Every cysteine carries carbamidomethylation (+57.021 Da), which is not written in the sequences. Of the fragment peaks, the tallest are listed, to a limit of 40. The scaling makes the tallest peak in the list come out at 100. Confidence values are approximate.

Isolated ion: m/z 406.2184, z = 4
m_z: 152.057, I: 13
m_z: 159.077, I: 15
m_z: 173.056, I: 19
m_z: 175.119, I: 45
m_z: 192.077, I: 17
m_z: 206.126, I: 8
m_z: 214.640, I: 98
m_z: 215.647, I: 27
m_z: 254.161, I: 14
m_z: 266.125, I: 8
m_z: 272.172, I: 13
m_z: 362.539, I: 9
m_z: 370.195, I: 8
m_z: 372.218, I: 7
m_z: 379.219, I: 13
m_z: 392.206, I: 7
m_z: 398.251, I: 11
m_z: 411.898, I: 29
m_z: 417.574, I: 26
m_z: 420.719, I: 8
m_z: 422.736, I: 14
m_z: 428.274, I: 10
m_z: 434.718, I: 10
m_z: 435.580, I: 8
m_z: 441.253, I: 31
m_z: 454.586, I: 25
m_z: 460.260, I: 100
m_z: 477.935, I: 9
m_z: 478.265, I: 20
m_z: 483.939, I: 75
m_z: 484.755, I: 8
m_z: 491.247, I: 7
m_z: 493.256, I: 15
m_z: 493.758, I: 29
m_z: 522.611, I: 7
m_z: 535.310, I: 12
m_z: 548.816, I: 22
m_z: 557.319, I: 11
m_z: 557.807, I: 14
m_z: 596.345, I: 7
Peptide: GDAGAHLRPTTDRVR
Posterior probability: 0.99
PTMs: none; Formula: C66H112N26O22; Bonds covered: 7 of 14; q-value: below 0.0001; Source protein: Methyltransferase, putative (SPO3738, Q5LM26); Organism: Ruegeria pomeroyi; Neutral mass: 1620.844 Da
Assigned peaks:
m_z: 152.057, I: 13, ion: n/a
m_z: 159.077, I: 15, ion: n/a
m_z: 173.056, I: 19, ion: b2
m_z: 175.119, I: 45, ion: y1
m_z: 192.077, I: 17, ion: n/a
m_z: 206.126, I: 8, ion: n/a
m_z: 214.640, I: 98, ion: n/a
m_z: 215.647, I: 27, ion: y3^2+
m_z: 254.161, I: 14, ion: int RP
m_z: 266.125, I: 8, ion: int GAH
m_z: 272.172, I: 13, ion: n/a
m_z: 362.539, I: 9, ion: n/a
m_z: 370.195, I: 8, ion: n/a
m_z: 372.218, I: 7, ion: n/a
m_z: 379.219, I: 13, ion: n/a
m_z: 392.206, I: 7, ion: n/a
m_z: 398.251, I: 11, ion: n/a
m_z: 411.898, I: 29, ion: n/a
m_z: 417.574, I: 26, ion: y10^3+
m_z: 420.719, I: 8, ion: n/a
m_z: 422.736, I: 14, ion: y7^2+
m_z: 428.274, I: 10, ion: n/a
m_z: 434.718, I: 10, ion: n/a
m_z: 435.580, I: 8, ion: n/a
m_z: 441.253, I: 31, ion: y11^3+
m_z: 454.586, I: 25, ion: n/a
m_z: 460.260, I: 100, ion: y12^3+
m_z: 477.935, I: 9, ion: n/a
m_z: 478.265, I: 20, ion: n/a
m_z: 483.939, I: 75, ion: y13^3+
m_z: 484.755, I: 8, ion: n/a
m_z: 491.247, I: 7, ion: n/a
m_z: 493.256, I: 15, ion: n/a
m_z: 493.758, I: 29, ion: n/a
m_z: 522.611, I: 7, ion: n/a
m_z: 535.310, I: 12, ion: n/a
m_z: 548.816, I: 22, ion: y9-NH3^2+
m_z: 557.319, I: 11, ion: n/a
m_z: 557.807, I: 14, ion: n/a
m_z: 596.345, I: 7, ion: n/a

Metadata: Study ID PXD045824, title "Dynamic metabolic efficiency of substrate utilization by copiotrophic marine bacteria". The study covers Alteromonas macleodii and Ruegeria pomeroyi DSS-3. Experimental condition: strain: DSS-3; material: cells; medium: glucose + acetate. The proteins had been digested by trypsin. The instrument used was Orbitrap Fusion.